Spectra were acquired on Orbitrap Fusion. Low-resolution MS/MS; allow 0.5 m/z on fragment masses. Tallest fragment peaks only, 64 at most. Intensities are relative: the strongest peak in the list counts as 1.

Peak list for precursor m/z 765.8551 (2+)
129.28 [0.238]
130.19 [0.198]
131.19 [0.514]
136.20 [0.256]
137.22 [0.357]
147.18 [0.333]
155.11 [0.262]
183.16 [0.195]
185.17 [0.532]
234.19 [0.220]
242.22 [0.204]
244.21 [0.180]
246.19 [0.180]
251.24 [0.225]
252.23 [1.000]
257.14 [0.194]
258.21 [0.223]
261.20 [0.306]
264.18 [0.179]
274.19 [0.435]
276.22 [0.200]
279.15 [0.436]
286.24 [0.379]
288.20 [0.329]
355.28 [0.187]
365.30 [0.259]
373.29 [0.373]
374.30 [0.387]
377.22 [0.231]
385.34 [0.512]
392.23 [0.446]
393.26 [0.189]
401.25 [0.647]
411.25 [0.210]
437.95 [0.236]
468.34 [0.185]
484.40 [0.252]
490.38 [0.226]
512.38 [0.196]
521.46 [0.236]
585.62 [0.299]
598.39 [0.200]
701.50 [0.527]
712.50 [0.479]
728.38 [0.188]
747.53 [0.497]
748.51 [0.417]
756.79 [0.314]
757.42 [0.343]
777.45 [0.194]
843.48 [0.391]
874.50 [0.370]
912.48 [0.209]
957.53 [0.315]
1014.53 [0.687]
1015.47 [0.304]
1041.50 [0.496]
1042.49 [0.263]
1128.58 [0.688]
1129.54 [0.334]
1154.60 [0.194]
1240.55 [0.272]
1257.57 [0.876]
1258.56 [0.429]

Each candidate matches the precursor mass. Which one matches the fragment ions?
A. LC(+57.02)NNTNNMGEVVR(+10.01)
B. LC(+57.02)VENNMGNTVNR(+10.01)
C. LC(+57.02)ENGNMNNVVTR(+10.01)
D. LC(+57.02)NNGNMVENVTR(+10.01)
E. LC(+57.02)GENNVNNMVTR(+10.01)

Chosen: C (LC(+57.02)ENGNMNNVVTR(+10.01)). The counts of b and y ions that match are 4 for A, 5 for B, 12 for C, 5 for D and 8 for E.

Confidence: 99%
Peak annotations:
| m/z | ion |
|---|---|
| 185.17 | y1 |
| 246.19 | a2 |
| 257.14 | b2-17 |
| 274.19 | b2 |
| 286.24 | y2 |
| 385.34 | y3 |
| 484.40 | y4 |
| 598.39 | y5 |
| 712.50 | y6 |
| 756.79 | prec-18^2 |
| 843.48 | y7 |
| 957.53 | y8 |
| 1014.53 | y9 |
| 1015.47 | y9+i |
| 1128.58 | y10 |
| 1129.54 | y10+i |
| 1240.55 | y11-17 |
| 1257.57 | y11 |
| 1258.56 | y11+i |